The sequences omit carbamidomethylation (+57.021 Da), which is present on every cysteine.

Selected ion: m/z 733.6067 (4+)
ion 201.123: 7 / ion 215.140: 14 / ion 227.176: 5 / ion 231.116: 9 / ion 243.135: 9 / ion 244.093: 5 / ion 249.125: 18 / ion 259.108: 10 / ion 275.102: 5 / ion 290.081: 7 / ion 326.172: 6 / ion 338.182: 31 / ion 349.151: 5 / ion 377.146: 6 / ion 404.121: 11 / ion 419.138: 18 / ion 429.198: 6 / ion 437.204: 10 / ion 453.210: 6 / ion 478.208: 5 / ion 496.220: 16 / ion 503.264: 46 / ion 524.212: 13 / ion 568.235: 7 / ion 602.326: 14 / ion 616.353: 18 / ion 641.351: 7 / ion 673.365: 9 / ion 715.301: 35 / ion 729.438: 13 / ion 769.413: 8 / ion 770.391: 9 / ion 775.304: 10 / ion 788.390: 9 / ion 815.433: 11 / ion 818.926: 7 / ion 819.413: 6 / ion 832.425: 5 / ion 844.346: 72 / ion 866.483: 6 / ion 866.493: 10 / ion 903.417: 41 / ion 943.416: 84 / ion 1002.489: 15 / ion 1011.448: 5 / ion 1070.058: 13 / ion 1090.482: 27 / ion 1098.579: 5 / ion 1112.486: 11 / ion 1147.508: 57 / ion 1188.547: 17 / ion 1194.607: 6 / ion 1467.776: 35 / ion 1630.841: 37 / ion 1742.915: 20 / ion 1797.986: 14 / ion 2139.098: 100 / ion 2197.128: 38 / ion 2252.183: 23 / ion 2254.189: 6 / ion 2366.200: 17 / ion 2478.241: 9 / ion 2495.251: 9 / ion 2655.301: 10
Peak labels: 249.13 a(2) | 259.11 b(2)-H2O | 404.12 CEN internal | 419.14 b(3)-H2O | 503.26 y(4) | 616.35 y(5) | 729.44 y(6) | 769.41 y(13)-NH3++ | 775.30 b(6)-H2O | 832.43 y(21)+++ | 866.49 y(7) | 1070.06 y(18)++ | 1098.58 y(9) | 1797.99 y(15) | 2139.10 y(18) | 2252.18 y(19) | 2366.20 y(20) | 2478.24 y(21)-NH3 | 2495.25 y(21) | 2655.30 y(22)
Top candidate: EFCENLPEDSRETIIMTHILPCVK
Estimated probability: 90%
Mods: only the fixed ones | Chemical formula: C126H203N33O41S3 | Theoretical neutral mass: 2930.3976 Da | Backbone bonds with an ion: 11 of 23 | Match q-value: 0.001 | Neutral mass: 2930.398 Da | Residues whose order the peaks leave open: E1-F2, P7-D9, S10-I15, M16-T17, P21-K24

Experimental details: The analysed material came from Danio rerio. Sample details: material: regenerating mandible tissue. Protease for the digest: trypsin. The spectra were recorded on Q Exactive HF. Multiply charged fragments may be listed at their singly charged m/z, since the data were charge-deconvoluted.